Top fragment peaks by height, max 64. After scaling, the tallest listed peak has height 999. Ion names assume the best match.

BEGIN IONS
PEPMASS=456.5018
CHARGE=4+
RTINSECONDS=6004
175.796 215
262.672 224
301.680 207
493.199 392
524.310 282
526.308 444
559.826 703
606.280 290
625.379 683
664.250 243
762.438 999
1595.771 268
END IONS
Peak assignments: {"493.199": "b4", "524.310": "y9 2+", "526.308": "y4", "559.826": "y10 2+", "606.280": "b5", "625.379": "y5", "762.438": "y6"}
Putative peptide: FTEDLVASVVHVLTHR
Confidence: good, 90%
Calculated mass: 1821.9737 Da
Precursor error: +2.4 ppm
Share of listed intensity explained: 77%
Bond coverage: 7 of 15
Protein: MTOR-associated protein MEAK7 (Meak7, A0ABK0LQB5)
Location: 127-142
Neutral mass: 1821.978 Da

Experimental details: The sample was taken from Rattus norvegicus. Protease for the digest: trypsin. Instrument used: Orbitrap Exploris 480. Fragmentation used: HCD.